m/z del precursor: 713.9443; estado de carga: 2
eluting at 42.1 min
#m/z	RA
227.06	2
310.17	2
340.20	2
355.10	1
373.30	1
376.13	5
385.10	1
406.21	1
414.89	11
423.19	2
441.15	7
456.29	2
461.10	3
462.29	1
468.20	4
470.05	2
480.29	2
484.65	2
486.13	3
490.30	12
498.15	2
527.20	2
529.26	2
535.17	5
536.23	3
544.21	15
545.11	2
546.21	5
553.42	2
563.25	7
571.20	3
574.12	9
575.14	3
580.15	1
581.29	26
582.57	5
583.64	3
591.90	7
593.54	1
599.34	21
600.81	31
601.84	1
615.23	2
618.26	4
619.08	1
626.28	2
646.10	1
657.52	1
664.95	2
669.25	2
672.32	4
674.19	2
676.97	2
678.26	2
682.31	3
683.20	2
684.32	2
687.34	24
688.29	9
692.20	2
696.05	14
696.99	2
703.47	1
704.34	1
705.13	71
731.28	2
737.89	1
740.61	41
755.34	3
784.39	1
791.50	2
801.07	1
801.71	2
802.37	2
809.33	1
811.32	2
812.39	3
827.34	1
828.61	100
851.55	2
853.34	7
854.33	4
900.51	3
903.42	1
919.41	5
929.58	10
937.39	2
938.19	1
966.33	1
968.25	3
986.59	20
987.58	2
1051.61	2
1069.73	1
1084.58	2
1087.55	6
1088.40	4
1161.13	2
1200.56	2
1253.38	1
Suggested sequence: LLLTGTPLQNK[+229.1629]
Confidence: 55%
Alternative assignments: ILLTGTPLQNK[+229.1629] - 40%
These differ only by I and L, which have the same mass.
Precursor neutral mass: 1425.874 Da
Assigned peaks (best match): 227.06: b2; 340.20: b3; 376.13: y1; 414.89: y5++; 423.19: b4-H2O; 441.15: b4; 490.30: y2; 498.15: b5; 544.21: y8++; 581.29: b6-H2O; 599.34: b6; 600.81: y9++; 618.26: y3; 619.08: y3 iso1; 705.13: prec-H2O++; 828.61: y5; 919.41: b9-H2O; 929.58: y6; 986.59: y7; 987.58: y7 iso1; 1051.61: b10; 1087.55: y8; 1088.40: y8 iso1

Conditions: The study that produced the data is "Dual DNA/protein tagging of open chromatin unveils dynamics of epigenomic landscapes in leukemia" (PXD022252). The sample is from Homo sapiens. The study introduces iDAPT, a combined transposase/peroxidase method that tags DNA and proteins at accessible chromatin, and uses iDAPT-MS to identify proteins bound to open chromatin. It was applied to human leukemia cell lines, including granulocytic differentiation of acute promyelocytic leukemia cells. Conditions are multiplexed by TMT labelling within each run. Recorded for this sample: material: nuclear lysate; extract: streptavidin enrichment of biotin-tagged chromatin proteins. The digesting enzyme was trypsin. The instrument in this experiment was LTQ Orbitrap; ions were fragmented by CID. Fragment m/z values are accurate only to about 0.5.